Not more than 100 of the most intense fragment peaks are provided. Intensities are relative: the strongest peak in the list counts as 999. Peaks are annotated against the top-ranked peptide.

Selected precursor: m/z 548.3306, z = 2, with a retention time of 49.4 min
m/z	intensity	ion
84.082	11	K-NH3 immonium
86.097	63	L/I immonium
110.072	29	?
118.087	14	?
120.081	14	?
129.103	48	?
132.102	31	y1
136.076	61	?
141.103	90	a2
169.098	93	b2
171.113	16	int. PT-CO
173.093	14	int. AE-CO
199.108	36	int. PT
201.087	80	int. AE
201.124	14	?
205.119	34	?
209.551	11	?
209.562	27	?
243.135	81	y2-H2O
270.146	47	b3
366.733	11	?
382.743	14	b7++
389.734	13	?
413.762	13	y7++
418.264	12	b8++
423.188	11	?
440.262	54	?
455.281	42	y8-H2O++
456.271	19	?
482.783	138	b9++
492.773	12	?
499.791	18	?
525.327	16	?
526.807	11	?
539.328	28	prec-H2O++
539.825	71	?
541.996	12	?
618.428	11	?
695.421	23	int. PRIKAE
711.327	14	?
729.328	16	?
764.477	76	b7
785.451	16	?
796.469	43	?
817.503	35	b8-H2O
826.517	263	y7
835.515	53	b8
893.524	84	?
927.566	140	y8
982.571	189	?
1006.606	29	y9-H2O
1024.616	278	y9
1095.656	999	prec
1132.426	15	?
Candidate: APTPRIKAEL
P(correct): 0.99
Chemical formula: C49H86N14O14 | Monoisotopic mass: 1094.6448 Da | Share of listed intensity explained: 75% | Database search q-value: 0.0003 | Measured neutral mass: 1094.647 Da | Stretches of unproven order: P4-K7

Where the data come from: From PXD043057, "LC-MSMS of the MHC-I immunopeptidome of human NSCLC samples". The sample analysed here came from Homo sapiens. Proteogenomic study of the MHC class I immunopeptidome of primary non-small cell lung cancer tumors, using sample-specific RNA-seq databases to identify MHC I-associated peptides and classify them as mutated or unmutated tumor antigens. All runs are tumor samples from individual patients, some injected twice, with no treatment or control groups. Frozen tumor tissue homogenized in CHAPS lysis buffer; MHC I complexes immunoprecipitated with W6/32 antibody beads, acid-eluted, peptides desalted on C18 stage tips; label-free nanoLC-MS/MS (C18, positive mode) on Q Exactive HF or Orbitrap Exploris 480. Recorded for this sample: material: lung tumor tissue; clinical group: non-small cell lung carcinoma; extract: MHC class I immunoprecipitation (W6/32), eluted peptides. No enzymatic digestion preceded the measurement of these peptides.